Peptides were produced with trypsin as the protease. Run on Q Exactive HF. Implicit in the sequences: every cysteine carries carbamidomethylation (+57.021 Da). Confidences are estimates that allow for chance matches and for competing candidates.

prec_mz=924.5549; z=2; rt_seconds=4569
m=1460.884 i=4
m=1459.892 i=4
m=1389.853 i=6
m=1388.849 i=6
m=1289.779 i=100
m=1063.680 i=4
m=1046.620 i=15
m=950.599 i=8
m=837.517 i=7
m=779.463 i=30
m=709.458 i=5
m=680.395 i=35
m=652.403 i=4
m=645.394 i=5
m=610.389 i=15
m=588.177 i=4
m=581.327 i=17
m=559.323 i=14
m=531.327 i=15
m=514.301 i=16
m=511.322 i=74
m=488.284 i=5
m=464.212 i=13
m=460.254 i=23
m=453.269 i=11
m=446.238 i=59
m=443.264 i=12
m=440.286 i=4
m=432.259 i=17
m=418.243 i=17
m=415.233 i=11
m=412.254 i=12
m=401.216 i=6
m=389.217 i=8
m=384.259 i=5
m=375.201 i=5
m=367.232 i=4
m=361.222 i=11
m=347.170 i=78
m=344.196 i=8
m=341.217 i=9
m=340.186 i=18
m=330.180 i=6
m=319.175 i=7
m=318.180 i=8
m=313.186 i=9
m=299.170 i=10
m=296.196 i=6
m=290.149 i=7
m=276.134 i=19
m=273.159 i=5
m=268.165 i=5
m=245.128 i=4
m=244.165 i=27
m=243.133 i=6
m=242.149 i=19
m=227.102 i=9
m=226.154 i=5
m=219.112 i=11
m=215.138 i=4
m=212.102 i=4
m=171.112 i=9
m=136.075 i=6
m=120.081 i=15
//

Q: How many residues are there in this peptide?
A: Its length is 18 residues.

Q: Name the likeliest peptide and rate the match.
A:
1. IGAFAVPEIIQVVPGLPK (prob. 0.99)

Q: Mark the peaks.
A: 120.08 (F immonium), 171.11 (b2), 226.15 (y2-H2O), 242.15 (b3), 244.17 (y2), 268.17 (internal AVP), 276.13 (internal GAF), 290.15 (internal AFA), 296.20 (internal VVP), 318.18 (internal FAV), 340.19 (internal PEI), 341.22 (internal IQV), 347.17 (internal GAFA), 361.22 (a4), 367.23 (internal VPGL), 389.22 (b4), 415.23 (internal FAVP), 432.26 (a5), 440.29 (internal IQVV), 453.27 (internal PEII), 460.25 (b5), 511.32 (y5), 531.33 (a6), 559.32 (b6), 581.33 (internal PEIIQ), 610.39 (y6), 645.39 (y12^2), 680.40 (internal PEIIQV), 709.46 (y7), 837.52 (y8), 950.60 (y9), 1063.68 (y10), 1289.78 (y12), 1388.85 (y13), 1389.85 (y13 13C), 1459.89 (y14), 1460.88 (y14 13C)

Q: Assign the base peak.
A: m/z 1289.779: y12, the last 12 residues (PEIIQVVPGLPK), charge 1+.

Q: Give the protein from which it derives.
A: Acetyl-coenzyme A synthetase (LOC116287700, A0A6P8H1G6, Actinia tenebrosa), residues 606 to 623.